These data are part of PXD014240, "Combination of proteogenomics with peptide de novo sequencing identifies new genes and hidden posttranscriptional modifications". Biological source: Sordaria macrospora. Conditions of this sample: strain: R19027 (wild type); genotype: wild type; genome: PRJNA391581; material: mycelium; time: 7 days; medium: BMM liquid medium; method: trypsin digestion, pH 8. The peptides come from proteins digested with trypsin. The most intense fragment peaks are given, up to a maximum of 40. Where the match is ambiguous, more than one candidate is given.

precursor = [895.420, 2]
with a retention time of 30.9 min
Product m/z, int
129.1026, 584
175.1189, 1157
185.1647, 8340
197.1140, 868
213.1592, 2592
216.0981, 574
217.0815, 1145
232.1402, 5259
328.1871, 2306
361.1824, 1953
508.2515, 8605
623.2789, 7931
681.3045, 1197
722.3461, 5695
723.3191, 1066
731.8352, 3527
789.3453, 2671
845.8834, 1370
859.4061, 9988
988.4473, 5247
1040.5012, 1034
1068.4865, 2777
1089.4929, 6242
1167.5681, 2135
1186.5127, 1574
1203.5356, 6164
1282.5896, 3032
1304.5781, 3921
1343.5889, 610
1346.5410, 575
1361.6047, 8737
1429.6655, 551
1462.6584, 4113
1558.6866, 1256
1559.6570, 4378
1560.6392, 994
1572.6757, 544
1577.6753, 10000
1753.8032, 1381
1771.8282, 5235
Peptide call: VIDTGTNTEHVDFEGR
Probability: 0.99
Molecular formula: C75H116N22O29
Bonds covered: 15 of 15
Source protein: Uncharacterized protein (SMACR_01351, A0A8S8ZR45)
Residues: 188-203
Precursor neutral mass: 1788.825 Da
Termini: one end was not made by the enzyme
Residues the ladder does not order: none
Annotated peaks: y1 at 175.1189, a2 at 185.1647, b2 at 213.1592, TN internal at 216.0981, DT internal at 217.0815, y2 at 232.1402, b3 at 328.1871, y3 at 361.1824, y4 at 508.2515, y5 at 623.2789, y12^2 at 681.3045, y6 at 722.3461, y13-NH3^2 at 723.3191, y13^2 at 731.8352, y14^2 at 789.3453, y15^2 at 845.8834, y7 at 859.4061, y8 at 988.4473, a10 at 1040.5012, b10 at 1068.4865, y9 at 1089.4929, b11 at 1167.5681, y10-NH3 at 1186.5127, y10 at 1203.5356, b12 at 1282.5896, y11 at 1304.5781, y12-H2O at 1343.5889, y12 at 1361.6047, b13 at 1429.6655, y13 at 1462.6584, b14 at 1558.6866, y14-H2O at 1559.6570, y14-NH3 at 1560.6392, y14 at 1577.6753